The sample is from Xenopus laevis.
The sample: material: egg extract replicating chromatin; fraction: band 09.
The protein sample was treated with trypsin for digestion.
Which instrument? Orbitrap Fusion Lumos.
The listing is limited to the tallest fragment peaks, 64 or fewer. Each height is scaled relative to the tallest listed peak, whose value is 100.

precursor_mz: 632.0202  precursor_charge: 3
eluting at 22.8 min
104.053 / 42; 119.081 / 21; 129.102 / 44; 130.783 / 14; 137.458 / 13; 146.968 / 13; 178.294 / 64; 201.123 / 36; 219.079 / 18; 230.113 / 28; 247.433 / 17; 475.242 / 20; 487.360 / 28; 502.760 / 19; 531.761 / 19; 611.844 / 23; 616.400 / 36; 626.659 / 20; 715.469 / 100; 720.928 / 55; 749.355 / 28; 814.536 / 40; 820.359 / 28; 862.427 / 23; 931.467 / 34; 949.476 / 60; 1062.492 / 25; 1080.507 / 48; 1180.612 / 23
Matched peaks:
- 487.36: y4+
- 616.40: y5+ +E
- 715.47: y6+ +V
- 814.54: y7+ +V
- 720.93: y13++
- 230.11: b2+ +TQ
- 749.36: b7+
- 862.43: b8+ +L
- 949.48: b9+ +S
- 475.24: b9++
- 1080.51: b10+ +M
- 129.10: y1-H2O+
- 931.47: b9-H2O+
- 1062.49: b10-H2O+
- 531.76: b10-H2O++
- 201.12: int. LS
- 219.08: int. SM
- 104.05: M immonium
Proposed peptide: TQSHPPTLSMVVEVLKK
ID confidence: almost certain
Competing matches: none
Modified residues: none; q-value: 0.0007